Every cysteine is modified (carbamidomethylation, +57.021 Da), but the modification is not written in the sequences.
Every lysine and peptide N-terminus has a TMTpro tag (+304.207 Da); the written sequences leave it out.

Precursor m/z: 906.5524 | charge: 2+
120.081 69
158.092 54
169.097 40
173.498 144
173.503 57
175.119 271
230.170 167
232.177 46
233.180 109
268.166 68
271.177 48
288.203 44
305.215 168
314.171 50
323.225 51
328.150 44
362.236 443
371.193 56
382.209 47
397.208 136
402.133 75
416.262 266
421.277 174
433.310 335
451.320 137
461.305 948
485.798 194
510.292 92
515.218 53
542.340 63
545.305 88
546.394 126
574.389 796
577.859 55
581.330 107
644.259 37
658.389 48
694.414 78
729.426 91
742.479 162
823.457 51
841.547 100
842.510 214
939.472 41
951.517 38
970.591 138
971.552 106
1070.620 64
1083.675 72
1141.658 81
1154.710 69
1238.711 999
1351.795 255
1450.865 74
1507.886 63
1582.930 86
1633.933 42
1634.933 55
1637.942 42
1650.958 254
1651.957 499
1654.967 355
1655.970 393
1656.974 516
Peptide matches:
1. GVLPAVELAIEQIR [very high]
Modified residues: only the fixed ones; Error: +3.4 ppm; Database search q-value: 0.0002; Source protein: Gamma-aminobutyric acid type B receptor subunit 2 (Gabbr2, O88871); Protein positions: 75-88; Neutral mass: 1811.090 Da
Matched peaks:
158.09: y1-NH3
169.10: int. PA
175.12: y1
268.17: int. PAV
271.18: y2-NH3
288.20: y2
305.22: tag ion
314.17: int. ELA
362.24: b1
371.19: int. IEQ
397.21: int. PAVE
416.26: y3
433.31: a2
461.31: b2
510.29: int. PAVEL
545.31: y4
546.39: a3
574.39: b3
581.33: int. PAVELA
658.39: y5
729.43: y6
742.48: b5
841.55: b6
842.51: y7
970.59: b7
971.55: y8
1070.62: y9
1083.68: b8
1141.66: y10
1154.71: b9
1238.71: y11
1351.80: y12
1450.87: y13

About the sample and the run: Species: Rattus norvegicus. Recorded for this sample: material: whole brain. Proteolysis was carried out with trypsin. MS2 spectra: HCD, acquired on Orbitrap Fusion.